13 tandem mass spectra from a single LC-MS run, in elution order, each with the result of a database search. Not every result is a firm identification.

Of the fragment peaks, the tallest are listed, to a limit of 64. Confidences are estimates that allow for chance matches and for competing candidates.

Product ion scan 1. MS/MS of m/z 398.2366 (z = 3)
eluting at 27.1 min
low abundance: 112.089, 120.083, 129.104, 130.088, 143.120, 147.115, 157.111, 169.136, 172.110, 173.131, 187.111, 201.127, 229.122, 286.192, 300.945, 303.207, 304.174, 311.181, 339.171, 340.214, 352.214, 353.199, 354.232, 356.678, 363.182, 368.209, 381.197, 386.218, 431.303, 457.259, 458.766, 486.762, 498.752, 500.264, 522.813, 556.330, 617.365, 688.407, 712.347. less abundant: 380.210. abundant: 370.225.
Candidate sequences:
- FKDIAADKGVK selected as M+1 (fairly high)
Peak identities:
* 129.104 = y1-H2O+
* 120.083 = imm F
* 688.407 = y7+
* 381.197 = b7++
* 617.365 = y6+
* 522.813 = y10++
* 303.207 = y3+
* 147.115 = y1+
* 431.303 = y4+
* 130.088 = y1-NH3+
* 458.766 = y9++

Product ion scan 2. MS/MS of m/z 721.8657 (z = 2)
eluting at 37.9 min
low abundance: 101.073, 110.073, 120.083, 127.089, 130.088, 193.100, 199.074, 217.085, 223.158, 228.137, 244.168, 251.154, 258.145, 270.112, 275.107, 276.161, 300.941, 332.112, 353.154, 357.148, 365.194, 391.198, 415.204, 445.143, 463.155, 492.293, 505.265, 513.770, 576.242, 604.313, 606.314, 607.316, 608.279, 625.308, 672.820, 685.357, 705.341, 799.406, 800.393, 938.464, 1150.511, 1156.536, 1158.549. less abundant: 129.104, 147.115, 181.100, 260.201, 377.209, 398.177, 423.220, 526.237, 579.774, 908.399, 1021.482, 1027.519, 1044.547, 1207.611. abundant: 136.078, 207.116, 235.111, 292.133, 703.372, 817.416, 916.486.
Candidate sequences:
- SFYQVNPTQTEK selected as M+1 (high)
Peak identities:
* 136.078 = imm Y
* 817.416 = y7+
* 703.372 = y6+
* 207.116 = a2+
* 292.133 = int. YQ
* 916.486 = y8+
* 235.111 = b2+
* 129.104 = y1-H2O+
* 1044.547 = y9+
* 147.115 = y1+
* 526.237 = b4+
* 398.177 = b3+
* 377.209 = y3+
* 1207.611 = y10+
* 1027.519 = y9-NH3+
* 607.316 = y5+ M+1
* 505.265 = y4+
* 276.161 = y2+
* 120.083 = imm F
* 625.308 = b5+
* 101.073 = imm Q
* 130.088 = y1-NH3+
* 606.314 = y5+
* 685.357 = y6-H2O+
* 513.770 = y9-H2O++
* 228.137 = int. QV
* 799.406 = y7-H2O+
* 800.393 = y7-NH3+
* 604.313 = y10++
* 608.279 = b5-NH3+

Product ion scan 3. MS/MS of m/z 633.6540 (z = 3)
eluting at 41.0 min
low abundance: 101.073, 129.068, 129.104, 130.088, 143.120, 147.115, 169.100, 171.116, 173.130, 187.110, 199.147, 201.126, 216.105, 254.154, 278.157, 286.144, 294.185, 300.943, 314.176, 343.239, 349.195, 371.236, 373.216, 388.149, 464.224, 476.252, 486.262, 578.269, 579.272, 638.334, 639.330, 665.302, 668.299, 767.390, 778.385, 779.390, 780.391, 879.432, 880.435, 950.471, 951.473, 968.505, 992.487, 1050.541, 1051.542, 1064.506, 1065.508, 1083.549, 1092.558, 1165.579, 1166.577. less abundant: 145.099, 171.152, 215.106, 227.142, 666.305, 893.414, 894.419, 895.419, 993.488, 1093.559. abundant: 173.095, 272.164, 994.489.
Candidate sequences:
- TNNSGDIIDTATKYEGAK selected as M+1 (low)
Peak identities:
* 780.391 = y7-NH3+ M+1
* 779.390 = y7-NH3+
* 951.473 = y9-NH3+
* 147.115 = y1+
* 1065.508 = y10-H2O+
* 201.126 = y2-NH3+
* 1083.549 = y10+
* 130.088 = y1-NH3+
* 476.252 = y9-NH3++
* 968.505 = y9+

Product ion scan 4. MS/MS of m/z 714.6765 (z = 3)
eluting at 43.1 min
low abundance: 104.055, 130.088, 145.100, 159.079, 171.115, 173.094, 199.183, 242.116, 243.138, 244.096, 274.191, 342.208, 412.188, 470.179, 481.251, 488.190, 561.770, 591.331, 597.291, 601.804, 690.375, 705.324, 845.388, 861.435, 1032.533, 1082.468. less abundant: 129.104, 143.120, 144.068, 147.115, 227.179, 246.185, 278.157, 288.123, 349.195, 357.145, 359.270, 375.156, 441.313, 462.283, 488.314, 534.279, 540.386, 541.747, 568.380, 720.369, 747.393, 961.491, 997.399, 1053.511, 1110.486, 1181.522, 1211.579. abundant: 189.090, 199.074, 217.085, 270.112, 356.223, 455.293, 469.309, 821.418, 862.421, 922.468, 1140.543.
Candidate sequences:
- VDSENHEDAIAVN[+0.9840]GGVMEVR (fairly high)
Peak identities:
* 862.421 = y8+
* 997.399 = b9+
* 1181.522 = b11+
* 747.393 = y7+
* 534.279 = y4+
* 961.491 = y9+
* 1110.486 = b10+
* 104.055 = imm M
* 690.375 = y6+
* 274.191 = y2+
* 1032.533 = y10+
* 481.251 = y9++
* 845.388 = y8-NH3+

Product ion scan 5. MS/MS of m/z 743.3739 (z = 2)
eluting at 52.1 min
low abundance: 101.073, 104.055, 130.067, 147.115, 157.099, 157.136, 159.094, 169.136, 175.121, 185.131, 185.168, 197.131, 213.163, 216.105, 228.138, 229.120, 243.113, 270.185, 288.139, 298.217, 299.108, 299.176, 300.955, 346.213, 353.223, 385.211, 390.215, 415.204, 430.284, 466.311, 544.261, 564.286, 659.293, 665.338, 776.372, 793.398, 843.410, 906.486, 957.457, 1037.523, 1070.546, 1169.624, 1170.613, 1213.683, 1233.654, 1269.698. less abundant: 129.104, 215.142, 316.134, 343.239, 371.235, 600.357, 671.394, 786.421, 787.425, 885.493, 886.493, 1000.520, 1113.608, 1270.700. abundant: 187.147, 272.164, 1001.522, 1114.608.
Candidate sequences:
- WEVLNAIDHEMK selected as M+1 (fairly high)
Peak identities:
* 316.134 = b2+
* 129.104 = y1-H2O+
* 159.094 = imm W
* 415.204 = b3+
* 957.457 = y8+
* 1070.546 = y9+
* 1169.624 = y10+
* 288.139 = a2+
* 544.261 = y4+
* 104.055 = imm M
* 147.115 = y1+
* 843.410 = y7+
* 659.293 = y5+

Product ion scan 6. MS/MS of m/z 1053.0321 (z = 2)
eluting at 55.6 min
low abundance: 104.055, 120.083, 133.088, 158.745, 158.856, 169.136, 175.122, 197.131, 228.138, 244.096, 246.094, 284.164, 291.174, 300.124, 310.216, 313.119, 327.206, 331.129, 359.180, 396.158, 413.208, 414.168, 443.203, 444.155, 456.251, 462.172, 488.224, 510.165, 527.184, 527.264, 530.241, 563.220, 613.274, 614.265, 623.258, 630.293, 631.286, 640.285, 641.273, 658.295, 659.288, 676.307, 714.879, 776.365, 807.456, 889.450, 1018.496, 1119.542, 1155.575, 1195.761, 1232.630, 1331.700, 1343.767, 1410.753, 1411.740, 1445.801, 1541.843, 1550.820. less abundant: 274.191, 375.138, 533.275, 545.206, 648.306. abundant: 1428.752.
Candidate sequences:
- MNESTIPVLTELQN[+0.9840]GSDVR selected as M+1 (fairly high)
Peak identities:
* 1428.752 = y13+
* 274.191 = y2+
* 533.275 = y5+
* 375.138 = b3+
* 545.206 = b5-H2O+
* 648.306 = y6+
* 1119.542 = y10+
* 658.295 = b6-H2O+
* 246.094 = b2+
* 244.096 = int. NE
* 1232.630 = y11+
* 889.450 = y8+
* 563.220 = b5+
* 331.129 = int. NES
* 676.307 = b6+
* 714.879 = y13++
* 776.365 = y7+
* 1018.496 = y9+
* 462.172 = b4+
* 1541.843 = y14+
* 175.122 = y1+
* 630.293 = y6-H2O+
* 313.119 = int. NES-H2O
* 104.055 = imm M
* 197.131 = int. PV
* 1331.700 = y12+
* 1410.753 = y13-H2O+
* 169.136 = int. PV-CO
* 310.216 = int. IPV

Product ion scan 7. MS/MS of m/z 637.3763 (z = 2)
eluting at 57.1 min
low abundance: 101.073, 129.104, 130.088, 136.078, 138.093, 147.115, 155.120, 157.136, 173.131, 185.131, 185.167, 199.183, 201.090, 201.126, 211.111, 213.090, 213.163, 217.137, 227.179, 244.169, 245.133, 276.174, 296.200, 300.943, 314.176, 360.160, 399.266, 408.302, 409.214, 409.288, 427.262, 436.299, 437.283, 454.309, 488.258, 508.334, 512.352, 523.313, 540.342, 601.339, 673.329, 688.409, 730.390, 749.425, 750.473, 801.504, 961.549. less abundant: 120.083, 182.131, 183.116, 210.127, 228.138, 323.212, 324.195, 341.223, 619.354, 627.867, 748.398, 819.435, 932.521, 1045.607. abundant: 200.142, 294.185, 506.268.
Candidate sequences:
- QVLLAEIPDFK selected as M+1 (high)
Peak identities:
* 506.268 = y4+
* 200.142 = a2+
* 294.185 = y2+
* 819.435 = y7+
* 228.138 = b2+
* 1045.607 = y9+
* 210.127 = b2-H2O+
* 932.521 = y8+
* 619.354 = y5+
* 341.223 = b3+
* 120.083 = imm F
* 627.867 = p-H2O++
* 324.195 = b3-NH3+
* 323.212 = b3-H2O+
* 748.398 = y6+
* 437.283 = b4-NH3+
* 427.262 = int. LLAE
* 147.115 = y1+
* 314.176 = int. LAE
* 129.104 = y1-H2O+
* 360.160 = int. PDF
* 199.183 = int. LL-CO
* 213.090 = int. PD
* 961.549 = b9-H2O+
* 488.258 = y4-H2O+
* 211.111 = b2-NH3+
* 436.299 = b4-H2O+
* 227.179 = int. LL
* 101.073 = a1+
* 201.090 = int. AE
* 185.131 = int. LA
* 130.088 = y1-NH3+
* 276.174 = y2-H2O+
* 730.390 = y6-H2O+
* 409.214 = y3+
* 157.136 = int. LA-CO
* 454.309 = b4+
* 601.339 = y5-H2O+
* 213.163 = int. VL
* 185.167 = int. VL-CO

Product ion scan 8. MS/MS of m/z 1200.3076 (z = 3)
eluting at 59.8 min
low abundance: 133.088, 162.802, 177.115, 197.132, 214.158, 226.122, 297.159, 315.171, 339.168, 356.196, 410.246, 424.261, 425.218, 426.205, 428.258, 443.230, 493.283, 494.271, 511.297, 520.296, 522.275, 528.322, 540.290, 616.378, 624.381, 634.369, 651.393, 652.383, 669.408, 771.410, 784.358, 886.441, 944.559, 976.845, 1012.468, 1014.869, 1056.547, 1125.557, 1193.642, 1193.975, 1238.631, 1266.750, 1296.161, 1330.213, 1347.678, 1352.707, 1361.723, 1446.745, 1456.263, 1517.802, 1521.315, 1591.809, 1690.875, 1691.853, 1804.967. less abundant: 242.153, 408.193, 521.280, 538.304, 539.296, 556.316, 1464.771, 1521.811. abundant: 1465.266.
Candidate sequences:
- QLNSILPQLN[+0.9840]ESDEVIIVDDSSKDNTINLIEK selected as M+1 (low)
- QLNSILPQLNESDEVIIVDDSSKDNTINLIEK selected as M+2 (very low)
The extra dalton could be deamidation or an isotope peak.
Peak identities under the best match:
* 1465.266 = y26++
* 1521.811 = y27++
* 521.280 = y9-H2O++
* 538.304 = b5-H2O+
* 556.316 = b5+
* 242.153 = b2+
* 539.296 = b5-NH3+
* 652.383 = b6-NH3+
* 443.230 = b4+
* 669.408 = b6+
* 651.393 = b6-H2O+
* 1193.975 = p-H2O+++
* 426.205 = b4-NH3+
* 315.171 = int. LNS
* 528.322 = a5+
* 425.218 = b4-H2O+
* 214.158 = a2+
* 1352.707 = y24++
* 1238.631 = y22++
* 616.378 = y5+
* 1296.161 = y23++
* 356.196 = b3+
* 1456.263 = y26-H2O++
* 339.168 = b3-NH3+
* 297.159 = int. LNS-H2O
* 428.258 = int. LNSI
* 1591.809 = y14+
* 1690.875 = y15+
* 944.559 = y8+
* 1361.723 = y12+

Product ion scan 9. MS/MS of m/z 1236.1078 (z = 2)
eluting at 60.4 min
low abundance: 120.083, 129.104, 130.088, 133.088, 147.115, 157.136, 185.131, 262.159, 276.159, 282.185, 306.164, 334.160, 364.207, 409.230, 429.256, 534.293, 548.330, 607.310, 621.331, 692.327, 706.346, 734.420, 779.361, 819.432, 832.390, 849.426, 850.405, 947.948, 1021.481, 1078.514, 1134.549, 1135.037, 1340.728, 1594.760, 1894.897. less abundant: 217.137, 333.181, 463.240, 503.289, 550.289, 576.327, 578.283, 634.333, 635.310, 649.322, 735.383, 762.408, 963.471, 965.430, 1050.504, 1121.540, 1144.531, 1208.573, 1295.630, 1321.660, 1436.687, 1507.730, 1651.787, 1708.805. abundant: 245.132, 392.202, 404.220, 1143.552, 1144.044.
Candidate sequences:
- AIPFFWGGSADLSASNNTMVAGEK selected as M+1 (high)
Peak identities:
* 392.202 = int. PFF
* 245.132 = int. PF
* 1144.044 = y22++ M+1
* 404.220 = y4+
* 1143.552 = y22++
* 1208.573 = y12+
* 217.137 = int. PF-CO
* 333.181 = y3+
* 1708.805 = y18+
* 1050.504 = y10+
* 503.289 = y5+
* 1121.540 = y11+
* 578.283 = int. PFFW
* 1321.660 = y13+
* 1436.687 = y14+
* 576.327 = b5+
* 634.333 = y6+
* 635.310 = int. PFFWG
* 762.408 = b6+
* 1507.730 = b15+
* 1651.787 = y17+
* 735.383 = y7+
* 1135.037 = y22-NH3++
* 147.115 = y1+
* 849.426 = y8+
* 282.185 = b3+
* 1894.897 = y19+
* 157.136 = a2+
* 1594.760 = y16+
* 947.948 = y19++
* 129.104 = y1-H2O+
* 1134.549 = y22-H2O++
* 548.330 = a5+
* 185.131 = b2+
* 120.083 = imm F
* 692.327 = int. PFFWGG
* 429.256 = b4+
* 306.164 = int. FW-CO
* 334.160 = int. FW
* 1021.481 = y20++
* 130.088 = y1-NH3+
* 819.432 = b7+
* 276.159 = y2+

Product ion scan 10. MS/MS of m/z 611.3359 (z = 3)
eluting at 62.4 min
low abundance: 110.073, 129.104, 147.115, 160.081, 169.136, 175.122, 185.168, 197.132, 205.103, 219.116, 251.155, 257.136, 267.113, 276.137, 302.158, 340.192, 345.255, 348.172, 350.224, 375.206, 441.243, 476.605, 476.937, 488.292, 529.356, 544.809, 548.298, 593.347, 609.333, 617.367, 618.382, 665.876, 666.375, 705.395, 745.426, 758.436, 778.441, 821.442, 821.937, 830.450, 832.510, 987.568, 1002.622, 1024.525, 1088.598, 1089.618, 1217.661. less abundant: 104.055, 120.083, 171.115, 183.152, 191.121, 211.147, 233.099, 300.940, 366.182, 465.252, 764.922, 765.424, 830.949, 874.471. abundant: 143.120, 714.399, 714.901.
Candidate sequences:
- GIMTPLETIEKEIAER selected as M+2 (high)
Peak identities:
* 143.120 = a2+
* 714.901 = y12++ M+1
* 714.399 = y12++
* 171.115 = b2+
* 104.055 = imm M
* 765.424 = y13++ M+1
* 764.922 = y13++
* 830.949 = y14++ M+1
* 874.471 = y7+
* 340.192 = int. PLE
* 830.450 = y14++
* 1088.598 = y9+
* 1217.661 = y10+
* 745.426 = y6+
* 175.122 = y1+
* 666.375 = y11++ M+1
* 821.937 = y14-NH3++
* 609.333 = y10++
* 302.158 = b3+
* 987.568 = y8+
* 488.292 = y4+
* 821.442 = y14-H2O++
* 375.206 = y3+
* 705.395 = y12-H2O++
* 665.876 = y11++
* 544.809 = y9++
* 441.243 = int. TPLE

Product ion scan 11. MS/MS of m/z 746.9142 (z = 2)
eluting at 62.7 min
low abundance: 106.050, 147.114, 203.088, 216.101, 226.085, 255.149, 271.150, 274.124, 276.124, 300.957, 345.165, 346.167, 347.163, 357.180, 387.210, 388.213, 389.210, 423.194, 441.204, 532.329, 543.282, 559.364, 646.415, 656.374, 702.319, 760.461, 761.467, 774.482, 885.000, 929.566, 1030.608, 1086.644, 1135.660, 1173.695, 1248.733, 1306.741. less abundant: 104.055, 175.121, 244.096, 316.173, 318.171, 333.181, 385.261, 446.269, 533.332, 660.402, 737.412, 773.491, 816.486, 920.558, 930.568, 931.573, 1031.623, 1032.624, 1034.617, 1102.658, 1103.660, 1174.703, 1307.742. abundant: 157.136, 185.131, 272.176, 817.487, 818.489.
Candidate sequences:
- QDLTNFLTIIGEK selected as M+1 (high)
Peak identities:
* 737.412 = p-H2O++
* 333.181 = y3+
* 244.096 = b2+
* 660.402 = y6+
* 773.491 = y7+
* 920.558 = y8+
* 446.269 = y4+
* 1135.660 = y10+
* 357.180 = b3+
* 216.101 = a2+
* 441.204 = b4-NH3+
* 702.319 = b6-NH3+
* 226.085 = b2-H2O+
* 1248.733 = y11+
* 147.114 = y1+

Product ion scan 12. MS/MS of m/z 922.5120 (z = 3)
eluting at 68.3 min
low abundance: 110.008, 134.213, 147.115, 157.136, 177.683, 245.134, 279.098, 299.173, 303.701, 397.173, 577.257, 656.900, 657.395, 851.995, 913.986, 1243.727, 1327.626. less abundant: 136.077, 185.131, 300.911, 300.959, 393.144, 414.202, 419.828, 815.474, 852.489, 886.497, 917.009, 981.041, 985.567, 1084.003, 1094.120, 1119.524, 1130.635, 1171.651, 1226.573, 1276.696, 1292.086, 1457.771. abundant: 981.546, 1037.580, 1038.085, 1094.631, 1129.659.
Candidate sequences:
- YDNLAILEEGYGIPLRPLLTFAER selected as M+2 (fairly high)
Peak identities:
* 1038.085 = y18++ M+1
* 1094.631 = y19++ M+1
* 1037.580 = y18++
* 981.546 = y17++ M+1
* 1129.659 = y20++
* 981.041 = y17++
* 1094.120 = y19++
* 393.144 = b3+
* 852.489 = y15++ M+1
* 136.077 = imm Y
* 414.202 = int. DNLA
* 656.900 = y11++
* 577.257 = b5+
* 851.995 = y15++
* 299.173 = int. NLA
* 279.098 = b2+

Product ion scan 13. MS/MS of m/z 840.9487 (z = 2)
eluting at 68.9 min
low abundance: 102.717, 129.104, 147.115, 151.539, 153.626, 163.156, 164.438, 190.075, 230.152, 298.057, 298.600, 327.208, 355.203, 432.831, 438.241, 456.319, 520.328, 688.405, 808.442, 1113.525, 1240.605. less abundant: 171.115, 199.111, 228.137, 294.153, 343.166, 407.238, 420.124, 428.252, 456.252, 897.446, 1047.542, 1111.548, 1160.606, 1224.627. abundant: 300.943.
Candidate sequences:
- TPSGILDVFDDIIM[+15.9949]K selected as M+1 (high)
Peak identities:
* 456.252 = b5+
* 294.153 = y2+
* 171.115 = a2+
* 1224.627 = y10+
* 199.111 = b2+
* 343.166 = b4+
* 1111.548 = y9+
* 407.238 = y3+
* 897.446 = y7+
* 808.442 = p-CH4SO++
* 355.203 = int. PSGI
* 438.241 = b5-H2O+
* 520.328 = y4+
* 147.115 = y1+
* 230.152 = y2-CH4SO+
* 129.104 = y1-H2O+

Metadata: Sample details: material: bacterial cells; medium: meat simulation medium; time: exponential growth phase. Protease: trypsin. Instrument: Q Exactive HF-X; fragmentation: HCD.